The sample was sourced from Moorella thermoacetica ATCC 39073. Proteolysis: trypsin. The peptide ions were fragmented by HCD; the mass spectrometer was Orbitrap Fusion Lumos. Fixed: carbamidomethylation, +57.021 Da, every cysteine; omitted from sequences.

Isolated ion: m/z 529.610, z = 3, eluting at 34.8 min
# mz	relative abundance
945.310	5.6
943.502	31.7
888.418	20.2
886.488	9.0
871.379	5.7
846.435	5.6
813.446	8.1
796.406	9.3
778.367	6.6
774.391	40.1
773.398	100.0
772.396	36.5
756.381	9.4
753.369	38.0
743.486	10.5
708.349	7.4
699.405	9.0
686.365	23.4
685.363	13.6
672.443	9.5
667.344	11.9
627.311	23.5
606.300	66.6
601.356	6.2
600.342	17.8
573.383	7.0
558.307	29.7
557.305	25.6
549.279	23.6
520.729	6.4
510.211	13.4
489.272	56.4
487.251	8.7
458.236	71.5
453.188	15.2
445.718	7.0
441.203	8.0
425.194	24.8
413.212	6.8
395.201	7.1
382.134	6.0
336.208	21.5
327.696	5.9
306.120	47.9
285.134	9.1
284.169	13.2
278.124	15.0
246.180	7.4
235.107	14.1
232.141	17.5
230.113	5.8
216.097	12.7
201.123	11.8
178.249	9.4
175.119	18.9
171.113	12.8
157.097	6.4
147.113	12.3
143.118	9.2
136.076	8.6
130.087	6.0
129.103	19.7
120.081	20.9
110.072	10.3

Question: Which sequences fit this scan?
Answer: KKDDLVNFVDEHK [0.99]

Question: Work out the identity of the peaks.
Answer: 110.072 = immonium H | 120.081 = immonium F | 129.103 = b2^2 | 130.087 = y1-17 | 147.113 = y1 | 284.169 = y2 | 382.134 = int(DEH) | 395.201 = y3-18 | 413.212 = y3 | 487.251 = b4 | 600.342 = b5 | 627.311 = y5 | 699.405 = b6 | 813.446 = b7 | 888.418 = y7
Apparently also in the isolation window: LGISQVPEGR (2+), giving 171.113 = b2 | 175.119 = y1 | 232.141 = y2 | 458.236 = y4 | 557.305 = y5 | 685.363 = y6 | 772.396 = y7